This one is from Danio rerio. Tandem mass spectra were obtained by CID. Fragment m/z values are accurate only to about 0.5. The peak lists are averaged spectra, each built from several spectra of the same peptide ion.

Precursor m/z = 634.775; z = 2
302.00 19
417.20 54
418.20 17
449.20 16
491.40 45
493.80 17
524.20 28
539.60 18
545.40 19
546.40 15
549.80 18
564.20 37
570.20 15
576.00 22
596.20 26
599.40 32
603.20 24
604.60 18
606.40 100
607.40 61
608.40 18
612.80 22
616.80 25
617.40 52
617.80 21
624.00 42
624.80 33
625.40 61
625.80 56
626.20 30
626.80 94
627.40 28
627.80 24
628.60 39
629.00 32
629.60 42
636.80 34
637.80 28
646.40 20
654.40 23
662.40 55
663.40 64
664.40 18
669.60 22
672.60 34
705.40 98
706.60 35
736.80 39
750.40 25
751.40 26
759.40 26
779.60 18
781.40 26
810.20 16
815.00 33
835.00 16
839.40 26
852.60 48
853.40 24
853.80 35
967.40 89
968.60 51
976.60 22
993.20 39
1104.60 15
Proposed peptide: DWDFVDNTEK [almost certain, 99%]
PTMs: none | Chemical formula: C56H77N13O21 | Monoisotopic mass: 1267.5357 Da | Matched intensity: 35% | Cleavages seen: 5 of 9 | Order not fixed by the main ion series: D1-W2, N7-K10
Marked peaks:
606.40,y5+
705.40,y6+
967.40,y8+
663.40,b5+
625.80,precursor-H2O++
417.20,b3+
968.60,y8+ iso1
852.60,y7+
491.40,y4+
564.20,b4+
706.60,y6+ iso1
853.40,y7+ iso1
302.00,b2+
664.40,b5+ iso1
418.20,b3+ iso1
1104.60,b9-H2O+